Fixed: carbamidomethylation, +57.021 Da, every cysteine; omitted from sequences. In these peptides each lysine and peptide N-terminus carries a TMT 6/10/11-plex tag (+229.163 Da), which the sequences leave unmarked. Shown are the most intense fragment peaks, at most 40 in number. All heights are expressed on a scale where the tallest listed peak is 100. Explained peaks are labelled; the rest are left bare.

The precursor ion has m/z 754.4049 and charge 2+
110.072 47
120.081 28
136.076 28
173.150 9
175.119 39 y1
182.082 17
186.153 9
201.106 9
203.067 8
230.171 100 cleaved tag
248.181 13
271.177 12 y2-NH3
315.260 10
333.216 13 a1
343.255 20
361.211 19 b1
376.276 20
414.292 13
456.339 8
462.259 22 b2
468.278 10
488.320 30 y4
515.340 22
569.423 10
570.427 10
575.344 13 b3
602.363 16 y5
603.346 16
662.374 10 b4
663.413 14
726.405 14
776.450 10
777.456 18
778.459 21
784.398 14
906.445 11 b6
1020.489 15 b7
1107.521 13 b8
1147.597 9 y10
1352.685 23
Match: MTLSQ[+0.9840]N[+0.9840]NSILR
Estimated probability: 50%
Other candidates: MTLSQN[+0.9840]N[+0.9840]SILR (40%); MTLSQ[+0.9840]NN[+0.9840]SILR (10%)
These differ only in where the modification sits.
Neutral mass: 1506.795 Da

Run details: Sample source (organism): Mus musculus. Islet proteins digested, TMT labeled, sequential TiO2 enrichment of phosphopeptides and formerly sialylated N-linked glycopeptides; LC-MS/MS on Orbitrap Fusion Lumos and Q Exactive HF. Experimental condition: strain: C57BL/6J; material: pancreatic islets.